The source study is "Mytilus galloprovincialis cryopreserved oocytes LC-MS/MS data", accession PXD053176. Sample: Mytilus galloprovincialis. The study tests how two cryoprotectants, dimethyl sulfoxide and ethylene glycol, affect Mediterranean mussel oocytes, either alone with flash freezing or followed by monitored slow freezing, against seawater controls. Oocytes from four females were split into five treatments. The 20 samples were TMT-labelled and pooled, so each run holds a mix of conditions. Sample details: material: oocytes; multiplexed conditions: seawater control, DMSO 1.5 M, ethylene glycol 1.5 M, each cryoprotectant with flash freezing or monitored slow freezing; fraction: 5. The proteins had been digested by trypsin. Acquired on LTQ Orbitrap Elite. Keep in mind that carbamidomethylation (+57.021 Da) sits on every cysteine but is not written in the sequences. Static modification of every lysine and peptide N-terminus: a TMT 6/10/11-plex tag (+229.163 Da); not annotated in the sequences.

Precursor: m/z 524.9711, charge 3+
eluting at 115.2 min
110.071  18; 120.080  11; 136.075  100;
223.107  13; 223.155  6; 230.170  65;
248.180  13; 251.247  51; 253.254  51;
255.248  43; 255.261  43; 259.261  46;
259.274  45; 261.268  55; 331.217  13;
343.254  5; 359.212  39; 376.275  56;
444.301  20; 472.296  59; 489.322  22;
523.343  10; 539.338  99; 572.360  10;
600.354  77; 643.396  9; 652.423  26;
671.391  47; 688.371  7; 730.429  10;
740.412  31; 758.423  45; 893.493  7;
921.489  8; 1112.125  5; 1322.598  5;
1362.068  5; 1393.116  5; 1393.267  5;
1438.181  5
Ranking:
1. ELQASYIYK (very strong)
Modifications: only the fixed ones
Backbone bonds with an ion: 8 of 8
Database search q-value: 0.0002
Protein: Ferritin (MGAL_10B061171, A0A8B6GDF2)
Residues the ladder does not order: none
Peak identities: 136.075 (immonium Y), 230.170 (cleaved tag), 331.217 (a1+), 359.212 (b1+), 376.275 (y1+), 444.301 (a2+), 472.296 (b2+), 539.338 (y2+), 572.360 (a3+), 600.354 (b3+), 643.396 (a4+), 652.423 (y3+), 671.391 (b4+), 730.429 (a5+), 740.412 (b5-H2O+), 758.423 (b5+), 893.493 (a6+), 921.489 (b6+)